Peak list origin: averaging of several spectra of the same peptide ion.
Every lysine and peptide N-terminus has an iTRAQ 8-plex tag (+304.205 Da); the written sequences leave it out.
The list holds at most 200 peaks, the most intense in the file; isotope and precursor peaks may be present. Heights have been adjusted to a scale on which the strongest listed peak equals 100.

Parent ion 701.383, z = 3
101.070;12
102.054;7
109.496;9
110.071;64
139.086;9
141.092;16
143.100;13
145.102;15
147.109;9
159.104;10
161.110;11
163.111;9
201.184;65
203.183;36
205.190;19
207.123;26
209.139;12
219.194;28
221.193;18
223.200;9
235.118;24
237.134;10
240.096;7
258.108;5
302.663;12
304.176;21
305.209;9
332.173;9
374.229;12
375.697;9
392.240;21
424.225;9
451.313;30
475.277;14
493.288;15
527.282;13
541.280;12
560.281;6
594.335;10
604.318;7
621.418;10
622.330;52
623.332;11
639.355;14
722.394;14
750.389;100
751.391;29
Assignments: y1 = 451.31, y3 = 621.42, b1 = 392.24, b2 = 493.29, b3 = 622.33, b4 = 750.39, b7^2 = 541.28, b2-18 = 475.28, b3-18 = 604.32, a3 = 594.34, a4 = 722.39, internal PPH = 332.17, internal PPHVE = 560.28, Imm-Q = 101.07, Imm-E = 102.05, Imm-H = 110.07, tag ion = 305.21, b3 isotope = 623.33, b4 isotope = 751.39
Likeliest peptide: STEQPPHVEGDAVK
Assignment confidence: 99%
Other contenders: none
Mods: only the fixed ones
Calculated monoisotopic mass: 2101.1265 Da
Matched intensity: 49%
From protein: Chloroplast stem-loop binding protein of 41 kDa a, chloroplastic (CSP41A, Q9LYA9)
Location: 198-211
Taxon: Arabidopsis thaliana
Residues whose order the peaks leave open: P5-H7, V8-D11, A12-V13

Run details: The sample material stems from Arabidopsis thaliana. Fragmentation type: HCD.